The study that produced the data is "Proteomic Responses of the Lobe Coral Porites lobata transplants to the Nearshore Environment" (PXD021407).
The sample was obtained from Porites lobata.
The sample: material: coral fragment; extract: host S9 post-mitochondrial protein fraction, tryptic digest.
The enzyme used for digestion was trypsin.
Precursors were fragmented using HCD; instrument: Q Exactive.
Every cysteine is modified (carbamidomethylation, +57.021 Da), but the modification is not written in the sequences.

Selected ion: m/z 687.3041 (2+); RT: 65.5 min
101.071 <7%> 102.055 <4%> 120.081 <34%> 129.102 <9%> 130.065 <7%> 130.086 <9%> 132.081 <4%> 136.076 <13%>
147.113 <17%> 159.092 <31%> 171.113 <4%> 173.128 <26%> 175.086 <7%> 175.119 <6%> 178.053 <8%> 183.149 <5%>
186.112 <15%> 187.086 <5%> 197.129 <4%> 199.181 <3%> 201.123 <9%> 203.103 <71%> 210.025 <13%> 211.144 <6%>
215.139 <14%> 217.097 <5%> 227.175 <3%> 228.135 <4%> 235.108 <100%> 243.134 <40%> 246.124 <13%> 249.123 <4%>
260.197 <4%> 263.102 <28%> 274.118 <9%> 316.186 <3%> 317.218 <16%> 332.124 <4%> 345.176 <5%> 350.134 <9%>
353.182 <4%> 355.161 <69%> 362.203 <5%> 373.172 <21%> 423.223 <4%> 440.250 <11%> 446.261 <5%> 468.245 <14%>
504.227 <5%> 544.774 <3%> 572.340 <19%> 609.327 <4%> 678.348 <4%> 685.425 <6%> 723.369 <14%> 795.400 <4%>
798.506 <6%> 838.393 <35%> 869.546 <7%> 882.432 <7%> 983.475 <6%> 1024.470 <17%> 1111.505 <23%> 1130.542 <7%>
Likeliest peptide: DFSWDNYEGIK (prob. 99%)
From protein: Transferrin-like domain-containing protein (PLOB_00018976, A0ABN8RDS0) | Taxon: Porites lobata | Precursor neutral mass: 1372.594 Da
Identified fragments: 102.055 = imm. E; 120.081 = imm. F; 129.102 = y1-H2O; 130.086 = y1-NH3; 136.076 = imm. Y; 147.113 = y1; 159.092 = imm. W; 171.113 = internal GI; 235.108 = a2; 246.124 = internal SW-CO; 260.197 = y2; 263.102 = b2; 274.118 = internal SW; 317.218 = y3; 332.124 = b3-H2O; 350.134 = b3; 353.182 = y6-H2O++; 446.261 = y4; 504.227 = y8-NH3++; 609.327 = y5; 723.369 = y6; 838.393 = y7; 1024.470 = y8; 1111.505 = y9